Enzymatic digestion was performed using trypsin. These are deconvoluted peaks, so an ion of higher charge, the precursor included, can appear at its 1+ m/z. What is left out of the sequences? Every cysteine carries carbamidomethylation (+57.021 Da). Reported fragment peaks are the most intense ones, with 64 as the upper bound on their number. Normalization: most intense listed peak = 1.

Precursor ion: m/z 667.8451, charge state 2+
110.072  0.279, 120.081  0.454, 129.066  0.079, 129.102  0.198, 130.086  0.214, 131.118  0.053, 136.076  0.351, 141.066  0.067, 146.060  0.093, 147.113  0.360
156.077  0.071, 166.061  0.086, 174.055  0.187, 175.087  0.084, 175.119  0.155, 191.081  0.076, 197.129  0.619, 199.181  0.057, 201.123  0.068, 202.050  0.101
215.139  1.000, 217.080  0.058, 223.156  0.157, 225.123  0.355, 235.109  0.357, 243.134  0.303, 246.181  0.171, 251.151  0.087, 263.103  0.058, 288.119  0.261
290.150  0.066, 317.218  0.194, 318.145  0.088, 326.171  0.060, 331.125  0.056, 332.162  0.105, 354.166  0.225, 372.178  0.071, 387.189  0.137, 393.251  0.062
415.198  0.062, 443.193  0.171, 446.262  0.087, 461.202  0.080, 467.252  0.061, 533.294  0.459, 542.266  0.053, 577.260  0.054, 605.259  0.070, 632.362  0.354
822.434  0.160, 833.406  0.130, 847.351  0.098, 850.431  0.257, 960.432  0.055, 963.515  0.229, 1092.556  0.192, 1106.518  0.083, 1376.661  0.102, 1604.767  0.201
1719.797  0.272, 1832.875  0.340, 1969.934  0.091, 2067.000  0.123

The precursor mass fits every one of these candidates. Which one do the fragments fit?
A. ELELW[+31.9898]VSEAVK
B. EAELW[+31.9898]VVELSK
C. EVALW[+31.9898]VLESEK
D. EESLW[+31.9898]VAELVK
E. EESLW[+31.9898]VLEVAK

A = ELELW[+31.9898]VSEAVK.

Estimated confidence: 90%
Labelled peaks: 129.102: y1-H2O, 130.086: y1-NH3, 147.113: y1, 215.139: a2, 217.080: internal SE, 225.123: b2-H2O, 243.134: b2, 246.181: y2, 288.119: internal SEA, 290.150: internal W[+31.9898]V-CO, 317.218: y3, 318.145: internal W[+31.9898]V, 332.162: internal LW[+31.9898], 354.166: b3-H2O, 372.178: b3, 387.189: internal VSEA, 443.193: internal ELW[+31.9898]-H2O, 446.262: y4, 461.202: internal ELW[+31.9898], 467.252: b4-H2O, 533.294: y5, 632.362: y6, 833.406: y7-NH3, 850.431: y7, 963.515: y8, 1092.556: y9